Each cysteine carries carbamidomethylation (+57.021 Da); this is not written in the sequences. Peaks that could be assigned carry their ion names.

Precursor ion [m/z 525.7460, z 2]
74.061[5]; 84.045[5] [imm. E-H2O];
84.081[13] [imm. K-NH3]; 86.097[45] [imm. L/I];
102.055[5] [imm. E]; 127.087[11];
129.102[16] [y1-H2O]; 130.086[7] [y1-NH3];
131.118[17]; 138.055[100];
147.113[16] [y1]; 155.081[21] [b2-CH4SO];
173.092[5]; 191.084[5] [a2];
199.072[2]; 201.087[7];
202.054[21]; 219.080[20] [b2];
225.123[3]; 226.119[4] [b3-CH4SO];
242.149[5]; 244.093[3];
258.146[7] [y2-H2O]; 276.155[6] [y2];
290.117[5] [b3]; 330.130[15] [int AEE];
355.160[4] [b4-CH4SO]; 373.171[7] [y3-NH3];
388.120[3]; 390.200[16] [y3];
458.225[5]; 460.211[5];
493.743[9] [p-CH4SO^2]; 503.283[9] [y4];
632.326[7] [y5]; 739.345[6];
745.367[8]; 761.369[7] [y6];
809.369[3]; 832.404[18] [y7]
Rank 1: AM[+15.9949]AEEINEK
Confidence in the match: 0.99
Formula: C42H71N11O18S
Error: +7.2 ppm
Intensity explained: 56%
Protein's organism: Felis catus
Observed mass: 1049.477 Da
Residues whose order the peaks leave open: A1-M2

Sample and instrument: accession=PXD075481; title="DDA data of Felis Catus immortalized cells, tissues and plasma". The sample was obtained from Felis catus. Proteins were cut into peptides with trypsin. Mass spectrometer: Q Exactive HF. Fragmentation method: HCD.